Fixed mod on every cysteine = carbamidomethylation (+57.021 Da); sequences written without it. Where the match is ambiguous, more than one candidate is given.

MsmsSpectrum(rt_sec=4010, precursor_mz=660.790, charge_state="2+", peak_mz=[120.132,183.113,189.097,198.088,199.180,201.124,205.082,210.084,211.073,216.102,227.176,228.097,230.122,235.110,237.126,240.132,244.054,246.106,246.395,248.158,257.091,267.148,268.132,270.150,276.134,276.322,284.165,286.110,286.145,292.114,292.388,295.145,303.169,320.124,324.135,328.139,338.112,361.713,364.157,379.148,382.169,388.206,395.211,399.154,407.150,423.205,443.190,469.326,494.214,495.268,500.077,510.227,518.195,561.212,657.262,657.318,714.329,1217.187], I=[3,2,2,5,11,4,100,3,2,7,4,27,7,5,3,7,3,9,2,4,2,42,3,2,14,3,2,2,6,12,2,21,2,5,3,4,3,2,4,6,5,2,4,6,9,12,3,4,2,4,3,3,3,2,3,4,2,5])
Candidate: FFQSFGDLSSAD
Assignment confidence: very high, 99%
Competing matches: nothing close
Formula: C60H81N13O21 | Theoretical neutral mass: 1319.5670 Da | Intensity explained: 54% | Source protein: Globin A1 (GLNA1, M3WVZ4) | Position in protein: 42-53 | Species: Felis catus | Residues the ladder does not order: F5-G6, D7-L8, A11-D12
Fragment ions:
ion	m/z
y2	205.08
y3	292.11
y4	379.15
b2	295.15
b3	423.21
b4	510.23
b6	714.33
a2	267.15
a3	395.21
internal-LS-H2O	183.11
internal-LS	201.12
internal-SF	235.11
internal-FQ	276.13
internal-FGD	320.12

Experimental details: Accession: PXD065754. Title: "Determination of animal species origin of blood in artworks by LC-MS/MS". Sample details: extract: tryptic peptide digest. Digestion was done with trypsin. The mass spectrometer used for acquisition was timsTOF HT.